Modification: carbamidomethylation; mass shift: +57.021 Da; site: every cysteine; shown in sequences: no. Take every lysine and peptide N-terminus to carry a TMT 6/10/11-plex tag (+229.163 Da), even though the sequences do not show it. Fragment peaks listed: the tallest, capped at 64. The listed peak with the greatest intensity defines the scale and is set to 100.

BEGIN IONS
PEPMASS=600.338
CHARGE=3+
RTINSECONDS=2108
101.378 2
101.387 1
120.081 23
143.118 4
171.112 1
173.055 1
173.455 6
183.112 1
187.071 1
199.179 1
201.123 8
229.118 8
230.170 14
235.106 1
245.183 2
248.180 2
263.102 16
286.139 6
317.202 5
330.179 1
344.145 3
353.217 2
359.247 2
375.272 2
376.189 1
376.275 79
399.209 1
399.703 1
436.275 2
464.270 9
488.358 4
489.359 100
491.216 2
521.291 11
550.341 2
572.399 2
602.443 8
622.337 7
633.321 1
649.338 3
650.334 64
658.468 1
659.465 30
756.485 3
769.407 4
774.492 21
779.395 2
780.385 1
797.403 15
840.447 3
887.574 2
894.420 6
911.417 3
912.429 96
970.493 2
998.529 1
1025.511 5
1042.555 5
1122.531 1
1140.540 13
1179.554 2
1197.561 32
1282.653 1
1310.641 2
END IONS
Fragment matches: 376.275 -> y1 +K | 489.359 -> y2 +L | 245.183 -> y2++ | 602.443 -> y3 +L | 659.465 -> y4 +G | 774.492 -> y5 +D | 887.574 -> y6 +L | 317.202 -> b1 +S | 464.270 -> b2 +F | 521.291 -> b3 +G | 650.334 -> b4 +E | 797.403 -> b5 +F | 912.429 -> b6 +D | 1025.511 -> b7 +L | 1140.540 -> b8 +D | 1197.561 -> b9 +G | 1310.641 -> b10 +L | 359.247 -> y1-NH3 | 756.485 -> y5-H2O | 779.395 -> b5-H2O | 894.420 -> b6-H2O | 1122.531 -> b8-H2O | 1179.554 -> b9-H2O | 436.275 -> a2 | 622.337 -> a4 | 769.407 -> a5 | 1282.653 -> a10 | 143.118 -> internal GL-CO | 171.112 -> internal GL | 173.055 -> internal DG | 187.071 -> internal GE | 201.123 -> internal DL-CO | 229.118 -> internal DL | 235.106 -> internal FD-CO | 263.102 -> internal FD | 286.139 -> internal LDG | 344.145 -> internal DLD | 376.189 -> internal FDL | 491.216 -> internal FDLD | 120.081 -> immonium F | 230.170 -> whole tag
Peptide: SFGEFDLDGLLK (99%)
Modified residues: only the fixed ones
Intensity explained: 93%
Bonds covered: 11 of 11
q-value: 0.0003
Order not fixed by the main ion series: none

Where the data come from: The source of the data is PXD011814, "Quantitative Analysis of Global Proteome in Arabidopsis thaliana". Sample from Arabidopsis thaliana. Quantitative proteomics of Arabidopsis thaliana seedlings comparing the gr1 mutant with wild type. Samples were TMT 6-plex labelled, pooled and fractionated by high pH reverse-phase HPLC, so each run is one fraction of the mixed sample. The sample: material: seedling. Proteolysis: trypsin. The peptide ions were fragmented by HCD; the mass spectrometer was Q Exactive.